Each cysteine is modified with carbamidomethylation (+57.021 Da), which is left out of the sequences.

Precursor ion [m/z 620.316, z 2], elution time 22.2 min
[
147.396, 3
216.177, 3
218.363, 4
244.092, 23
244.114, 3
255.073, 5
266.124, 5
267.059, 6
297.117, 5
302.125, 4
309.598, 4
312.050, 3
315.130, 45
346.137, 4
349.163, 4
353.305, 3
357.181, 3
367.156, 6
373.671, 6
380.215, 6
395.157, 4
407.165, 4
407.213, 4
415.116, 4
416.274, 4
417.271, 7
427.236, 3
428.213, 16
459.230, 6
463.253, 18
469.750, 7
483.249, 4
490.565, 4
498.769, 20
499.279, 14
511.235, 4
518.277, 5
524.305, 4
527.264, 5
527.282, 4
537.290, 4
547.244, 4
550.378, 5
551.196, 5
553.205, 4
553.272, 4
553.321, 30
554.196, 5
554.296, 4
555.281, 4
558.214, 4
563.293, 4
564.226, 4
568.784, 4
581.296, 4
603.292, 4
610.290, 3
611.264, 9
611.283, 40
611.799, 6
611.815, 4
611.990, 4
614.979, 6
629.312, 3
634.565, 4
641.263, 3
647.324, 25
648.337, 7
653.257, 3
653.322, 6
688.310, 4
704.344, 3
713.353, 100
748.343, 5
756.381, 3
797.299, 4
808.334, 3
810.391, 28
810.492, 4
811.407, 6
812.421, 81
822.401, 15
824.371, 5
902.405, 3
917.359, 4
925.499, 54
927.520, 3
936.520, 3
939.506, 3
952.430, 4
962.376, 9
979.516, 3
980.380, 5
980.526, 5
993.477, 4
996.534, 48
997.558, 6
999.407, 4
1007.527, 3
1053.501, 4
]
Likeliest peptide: NEALVCHQIR
ID confidence: 0.99
Mods: only the fixed ones
Molecular formula: C51H86N18O16S
Theoretical neutral mass: 1238.6190 Da
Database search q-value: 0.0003
Species: Homo sapiens
Peptide ends: one end was not made by the enzyme
Order not shown by the fragments: I9-R10
Peaks accounted for: y5+ at 713.353 | y6+ at 812.421 | y7+ at 925.499 | y8+ at 996.534 | b3+ at 315.130 | y4+ at 553.321 | b2+ at 244.092 | y8++ at 498.769 | y7++ at 463.253 | b4+ at 428.213 | prec-NH3++ at 611.799 | b3-H2O+ at 297.117 | int(HQ) at 266.124 | b7+ at 824.371 | y9++ at 563.293 | y9-H2O++ at 554.296 | b8+ at 952.430 | b5+ at 527.282 | y5++ at 357.181 | y8-NH3+ at 979.516

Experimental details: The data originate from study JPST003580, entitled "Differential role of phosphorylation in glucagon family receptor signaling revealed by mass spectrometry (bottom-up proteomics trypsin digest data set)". The origin of the sample is Homo sapiens. The sample: strain: FreeStyle 293-F; material: cells; treatment: vehicle (DMSO); time: 10 min. The peptides result from digestion with trypsin.